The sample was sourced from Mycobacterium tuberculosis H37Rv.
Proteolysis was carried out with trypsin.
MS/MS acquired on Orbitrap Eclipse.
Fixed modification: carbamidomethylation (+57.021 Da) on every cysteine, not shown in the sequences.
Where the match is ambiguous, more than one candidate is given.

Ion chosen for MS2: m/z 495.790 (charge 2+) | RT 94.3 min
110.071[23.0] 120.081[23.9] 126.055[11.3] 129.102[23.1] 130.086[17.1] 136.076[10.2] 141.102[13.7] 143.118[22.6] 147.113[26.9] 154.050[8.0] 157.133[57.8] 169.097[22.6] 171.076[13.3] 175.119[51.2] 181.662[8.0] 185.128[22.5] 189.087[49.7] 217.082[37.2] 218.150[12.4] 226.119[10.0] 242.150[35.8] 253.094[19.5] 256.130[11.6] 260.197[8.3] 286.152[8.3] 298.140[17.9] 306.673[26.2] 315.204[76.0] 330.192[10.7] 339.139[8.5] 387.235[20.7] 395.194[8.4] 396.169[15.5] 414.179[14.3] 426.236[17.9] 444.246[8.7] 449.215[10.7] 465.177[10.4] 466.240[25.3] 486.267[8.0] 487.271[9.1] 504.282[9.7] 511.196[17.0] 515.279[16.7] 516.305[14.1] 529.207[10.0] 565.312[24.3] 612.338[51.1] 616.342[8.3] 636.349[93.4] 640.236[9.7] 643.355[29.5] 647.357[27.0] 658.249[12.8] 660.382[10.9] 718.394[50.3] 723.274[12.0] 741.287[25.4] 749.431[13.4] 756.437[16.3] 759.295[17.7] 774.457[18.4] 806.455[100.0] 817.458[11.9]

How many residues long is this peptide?
9 residues in total.

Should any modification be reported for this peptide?
No.

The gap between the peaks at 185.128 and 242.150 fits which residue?
Gap 57.022: glycine (G), residue mass 57.021.

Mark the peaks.
  136.076 imm. Y
  157.133 a2
  175.119 y1
  185.128 b2
  242.150 b3
  286.152 y2-NH3
  449.215 y3-NH3
  466.240 y3
  565.312 y4
  636.349 y5
  749.431 y6
  806.455 y7

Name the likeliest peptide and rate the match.
ALGIAVYQR
Confidence in the match: 99%
Alternative assignments: none in contention
Likely interfering peptide: EFHDETLPAEPAK, charge 3, m/z 495.24; its peaks: y1 147.113, y2 218.150, y3 315.204, b3 414.179, y4 444.246, y5 515.279, b4 529.207, y6 612.338, b5 658.249, b6 759.295